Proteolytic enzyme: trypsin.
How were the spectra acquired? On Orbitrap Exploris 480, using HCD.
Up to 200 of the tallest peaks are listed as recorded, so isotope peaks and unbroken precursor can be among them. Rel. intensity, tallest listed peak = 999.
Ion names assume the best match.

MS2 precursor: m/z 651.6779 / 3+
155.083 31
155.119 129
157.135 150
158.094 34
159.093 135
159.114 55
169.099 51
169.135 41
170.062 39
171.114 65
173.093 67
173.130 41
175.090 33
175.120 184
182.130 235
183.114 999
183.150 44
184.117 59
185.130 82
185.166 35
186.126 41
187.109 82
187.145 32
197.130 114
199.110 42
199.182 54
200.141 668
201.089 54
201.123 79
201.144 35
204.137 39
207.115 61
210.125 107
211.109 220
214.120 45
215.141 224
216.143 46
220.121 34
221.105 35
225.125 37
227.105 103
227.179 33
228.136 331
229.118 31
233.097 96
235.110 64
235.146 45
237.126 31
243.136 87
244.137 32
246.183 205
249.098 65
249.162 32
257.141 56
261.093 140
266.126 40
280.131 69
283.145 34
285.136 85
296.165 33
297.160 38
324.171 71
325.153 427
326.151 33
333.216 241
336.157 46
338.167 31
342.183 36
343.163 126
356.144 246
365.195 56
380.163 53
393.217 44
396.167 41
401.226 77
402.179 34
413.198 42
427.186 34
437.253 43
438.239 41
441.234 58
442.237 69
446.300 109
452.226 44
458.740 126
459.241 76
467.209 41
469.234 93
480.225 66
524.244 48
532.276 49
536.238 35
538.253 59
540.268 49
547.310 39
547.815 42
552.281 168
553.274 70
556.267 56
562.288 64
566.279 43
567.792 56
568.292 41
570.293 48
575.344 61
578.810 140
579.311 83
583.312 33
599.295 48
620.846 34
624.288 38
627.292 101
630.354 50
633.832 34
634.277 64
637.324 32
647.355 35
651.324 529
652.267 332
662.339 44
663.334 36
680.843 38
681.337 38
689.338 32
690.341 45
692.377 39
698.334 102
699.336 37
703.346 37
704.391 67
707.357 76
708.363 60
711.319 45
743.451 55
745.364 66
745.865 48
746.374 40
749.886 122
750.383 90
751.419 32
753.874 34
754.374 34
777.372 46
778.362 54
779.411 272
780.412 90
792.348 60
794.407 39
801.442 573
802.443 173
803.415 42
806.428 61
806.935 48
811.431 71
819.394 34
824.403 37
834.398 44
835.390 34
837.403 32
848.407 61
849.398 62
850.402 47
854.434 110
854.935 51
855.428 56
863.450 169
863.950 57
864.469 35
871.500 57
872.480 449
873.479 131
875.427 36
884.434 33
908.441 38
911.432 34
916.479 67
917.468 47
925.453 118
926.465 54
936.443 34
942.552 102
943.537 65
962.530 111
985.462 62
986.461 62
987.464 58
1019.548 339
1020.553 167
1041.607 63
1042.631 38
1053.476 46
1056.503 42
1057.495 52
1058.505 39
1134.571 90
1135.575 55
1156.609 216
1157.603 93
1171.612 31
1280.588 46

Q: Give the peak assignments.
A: 246.183 is y2 +VK; 333.216 is y3 +S; 446.300 is y4 +I; 575.344 is y5 +E; 704.391 is y6 +E; 801.442 is y7 +P; 401.226 is y7++; 872.480 is y8 +A; 1019.548 is y9 +F; 1156.609 is y10 +H; 578.810 is y10++; 692.377 is y12++ +VQ; 749.886 is y13++ +D; 806.428 is y14++ +L; 863.450 is y15++ +N; 228.136 is b2 +QV; 342.183 is b3 +N; 570.293 is b5 +LD; 754.374 is b13++; 854.434 is b15++ +IS; 215.141 is y4-NH3++; 633.832 is y11-H2O++; 210.125 is b2-H2O; 211.109 is b2-NH3; 324.171 is b3-H2O; 325.153 is b3-NH3; 437.253 is b4-H2O; 438.239 is b4-NH3; 552.281 is b5-H2O; 779.411 is b7-H2O; 916.479 is b8-H2O; 458.740 is b8-H2O++; 532.276 is b9-H2O++; 1134.571 is b10-H2O; 567.792 is b10-H2O++; 680.843 is b12-H2O++; 745.364 is b13-H2O++; 200.141 is a2; 159.114 is int(SV-CO); 169.099 is int(AP); 186.126 is int(VN-CO); 187.109 is int(SV); 199.110 is int(PE-CO); 214.120 is int(VN); 225.125 is int(EI-H2O); 227.105 is int(PE); 229.118 is int(LD); 243.136 is int(EI); 257.141 is int(HF-CO); 266.126 is int(QH); 285.136 is int(HF); 343.163 is int(NLD); 365.195 is int(VQH); 413.198 is int(QHF); 427.186 is int(APEE); 469.234 is int(PEEI); 480.225 is int(DVQH); 556.267 is int(PEEIS); 201.144 is a2 isotope; 459.241 is b8-H2O++ isotope; 568.292 is b10-H2O++ isotope; 579.311 is y10++ isotope; 745.865 is b13-H2O++ isotope; 746.374 is b13-H2O++ 2nd isotope; 750.383 is y13++ isotope; 780.412 is b7-H2O isotope; 802.443 is y7 isotope; 806.935 is y14++ isotope; 854.935 is b15++ isotope; 863.950 is y15++ isotope; 873.479 is y8 isotope; 1020.553 is y9 isotope; 1135.575 is b10-H2O isotope; 1157.603 is y10 isotope

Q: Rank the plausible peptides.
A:
- QVNLDVQHFAPEEISVK - secure, 99%

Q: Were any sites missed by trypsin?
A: None present.

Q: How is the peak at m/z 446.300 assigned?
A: Ion: y4. m/z: 446.300. Corresponds to the last 4 residues (ISVK), charge 1+.

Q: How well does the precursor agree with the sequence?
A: Using the theoretical m/z of 651.6741, one obtains an error of +5.9 ppm.